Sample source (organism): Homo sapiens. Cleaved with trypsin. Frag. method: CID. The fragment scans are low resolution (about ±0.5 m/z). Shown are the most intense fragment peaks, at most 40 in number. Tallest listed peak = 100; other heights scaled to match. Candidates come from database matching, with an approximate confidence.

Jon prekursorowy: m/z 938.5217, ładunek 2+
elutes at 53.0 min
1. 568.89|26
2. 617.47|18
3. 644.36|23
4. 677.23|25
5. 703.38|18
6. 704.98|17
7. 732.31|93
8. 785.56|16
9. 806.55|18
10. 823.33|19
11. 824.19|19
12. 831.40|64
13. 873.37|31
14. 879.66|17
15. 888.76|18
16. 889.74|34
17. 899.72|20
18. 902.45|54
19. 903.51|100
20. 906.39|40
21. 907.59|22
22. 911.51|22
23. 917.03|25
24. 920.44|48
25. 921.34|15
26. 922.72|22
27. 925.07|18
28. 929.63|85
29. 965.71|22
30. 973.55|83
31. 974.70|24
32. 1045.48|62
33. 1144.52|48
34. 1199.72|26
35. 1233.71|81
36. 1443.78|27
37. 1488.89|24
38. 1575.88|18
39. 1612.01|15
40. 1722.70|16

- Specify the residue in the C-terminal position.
  It is arginine (R).

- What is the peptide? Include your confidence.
  #1 [TMT6plex]-ASSQEVAAPELLYLR, probability 0.99

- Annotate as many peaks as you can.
  677.23 = y5 | 806.55 = y6 | 903.51 = y7 | 1045.48 = y9 | 1144.52 = y10 | 1488.89 = y13 | 1575.88 = y14 | 732.31 = b5 | 831.40 = b6 | 902.45 = b7 | 973.55 = b8 | 1199.72 = b10 | 929.63 = precursor-18(2+)

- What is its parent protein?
  Centrosomal protein of 89 kDa (CEP89, Q96ST8), residues 291 to 305.

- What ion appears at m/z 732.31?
  The identity of the m/z 732.31 peak is b5: the first 5 residues (ASSQE), charge 1+.

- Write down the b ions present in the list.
  b5, b6, b7, b8 and b10.